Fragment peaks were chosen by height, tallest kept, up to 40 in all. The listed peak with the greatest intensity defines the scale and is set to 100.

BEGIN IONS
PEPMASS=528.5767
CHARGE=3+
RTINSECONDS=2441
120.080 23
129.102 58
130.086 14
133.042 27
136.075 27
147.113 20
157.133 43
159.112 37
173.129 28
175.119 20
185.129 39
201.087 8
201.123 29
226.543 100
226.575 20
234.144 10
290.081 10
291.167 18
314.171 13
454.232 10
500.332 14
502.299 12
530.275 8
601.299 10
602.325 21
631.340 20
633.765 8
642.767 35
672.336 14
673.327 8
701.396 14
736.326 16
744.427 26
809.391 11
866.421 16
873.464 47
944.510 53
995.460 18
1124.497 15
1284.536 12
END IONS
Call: ISVC(cam)EEGHAFYGSK, 0.99
Modified residues: carbamidomethylation on C4 | Chemical formula: C69H102N18O23S | Monoisotopic mass: 1582.7086 Da | Intensity explained: 43% | Protein: Anaerobic ribonucleoside-triphosphate reductase (Ferpe_1491, H9UDG7) | Location: 586-599 | Taxon: Fervidobacterium pennivorans | Observed mass: 1582.708 Da
Fragment matches:
* 120.08 = imm. F
* 129.10 = y1-H2O
* 130.09 = y1-NH3
* 133.04 = imm. C(cam)
* 136.08 = imm. Y
* 147.11 = y1
* 173.13 = a2
* 201.12 = b2
* 234.14 = y2
* 291.17 = y3
* 454.23 = y4
* 601.30 = y5
* 633.77 = y11-H2O++
* 642.77 = y11++
* 672.34 = y6
* 809.39 = y7
* 866.42 = y8
* 995.46 = y9
* 1124.50 = y10
* 1284.54 = y11

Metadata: The analysed material came from Fervidobacterium pennivorans DSM 9078. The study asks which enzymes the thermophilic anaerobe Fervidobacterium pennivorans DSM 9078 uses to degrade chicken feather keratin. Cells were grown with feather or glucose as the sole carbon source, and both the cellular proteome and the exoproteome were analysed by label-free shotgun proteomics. Digestion enzyme: trypsin. Mass spectrometer used: Orbitrap Exploris 480.